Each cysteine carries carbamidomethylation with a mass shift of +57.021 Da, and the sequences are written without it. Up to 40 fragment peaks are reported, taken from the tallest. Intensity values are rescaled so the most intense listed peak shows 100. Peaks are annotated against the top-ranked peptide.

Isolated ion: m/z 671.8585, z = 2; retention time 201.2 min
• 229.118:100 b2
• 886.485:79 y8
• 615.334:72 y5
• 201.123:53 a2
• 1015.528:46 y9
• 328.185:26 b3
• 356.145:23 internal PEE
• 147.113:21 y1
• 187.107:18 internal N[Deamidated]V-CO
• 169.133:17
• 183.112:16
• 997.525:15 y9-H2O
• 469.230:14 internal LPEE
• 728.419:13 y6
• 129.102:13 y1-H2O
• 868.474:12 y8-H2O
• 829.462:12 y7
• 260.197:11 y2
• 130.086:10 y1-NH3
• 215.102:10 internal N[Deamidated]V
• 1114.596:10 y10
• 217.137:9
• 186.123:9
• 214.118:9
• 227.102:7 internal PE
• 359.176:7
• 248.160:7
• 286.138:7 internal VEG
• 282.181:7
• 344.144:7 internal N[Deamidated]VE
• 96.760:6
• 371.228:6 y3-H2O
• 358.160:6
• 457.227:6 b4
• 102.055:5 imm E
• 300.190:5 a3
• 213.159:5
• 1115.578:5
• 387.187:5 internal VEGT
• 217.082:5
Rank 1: LN[Deamidated]VEGTLPEEIK (secure)
Mods: deamidation on N2
Calculated mass: 1341.7028 Da
Intensity explained: 85%
Backbone bonds with an ion: 8 of 11
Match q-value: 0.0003
Neutral mass: 1341.702 Da
Residues the ladder does not order: L1-N2, P8-E10

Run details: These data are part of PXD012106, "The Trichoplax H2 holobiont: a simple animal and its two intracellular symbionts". Source organism: Trichoplax sp. H2. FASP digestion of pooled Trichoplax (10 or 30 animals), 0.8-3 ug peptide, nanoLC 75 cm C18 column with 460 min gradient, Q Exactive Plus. Experimental condition: material: whole animals. The digesting enzyme was trypsin. These are HCD spectra.